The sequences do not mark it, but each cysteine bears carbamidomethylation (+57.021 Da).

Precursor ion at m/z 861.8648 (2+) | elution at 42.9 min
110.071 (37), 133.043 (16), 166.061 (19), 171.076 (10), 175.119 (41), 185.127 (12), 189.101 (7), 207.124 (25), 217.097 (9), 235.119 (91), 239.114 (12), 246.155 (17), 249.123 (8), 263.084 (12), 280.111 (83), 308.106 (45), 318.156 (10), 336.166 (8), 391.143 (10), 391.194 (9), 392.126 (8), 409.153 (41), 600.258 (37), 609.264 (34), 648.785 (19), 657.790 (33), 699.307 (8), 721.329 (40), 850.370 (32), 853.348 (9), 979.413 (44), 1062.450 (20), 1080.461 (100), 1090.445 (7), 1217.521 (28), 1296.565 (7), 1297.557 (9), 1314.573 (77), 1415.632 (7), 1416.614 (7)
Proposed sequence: CFTPHTEEGCLSER - confident, 99%
Cleavages seen: 9 of 13
Source protein: Fatty acid synthase (FASN, P49327)
Protein's organism: Homo sapiens
Observed mass: 1721.715 Da
Order not shown by the fragments: C1-F2, G9-L11, S12-E13
Peak identities:
* 110.071 = H immonium
* 133.043 = a1
* 175.119 = y1
* 207.124 = int PH-28
* 235.119 = int PH
* 239.114 = int HT
* 249.123 = int FT
* 280.111 = a2
* 308.106 = b2
* 318.156 = int TPH-18
* 336.166 = int TPH
* 391.143 = b3-18
* 391.194 = y3
* 409.153 = b3
* 600.258 = y10-18^2
* 609.264 = y10^2
* 648.785 = y11-18^2
* 657.790 = y11^2
* 699.307 = y12-18^2
* 721.329 = y6
* 850.370 = y7
* 853.348 = precursor-17^2
* 979.413 = y8
* 1062.450 = y9-18
* 1080.461 = y9
* 1217.521 = y10
* 1296.565 = y11-18
* 1297.557 = y11-17
* 1314.573 = y11
* 1415.632 = y12

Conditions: The biological material was derived from Homo sapiens. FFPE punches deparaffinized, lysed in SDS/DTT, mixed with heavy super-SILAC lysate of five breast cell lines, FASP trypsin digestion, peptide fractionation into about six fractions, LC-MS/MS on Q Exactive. Sample conditions: material: breast tumour tissue (FFPE) spiked with super-SILAC mix. Fragmentation used: HCD.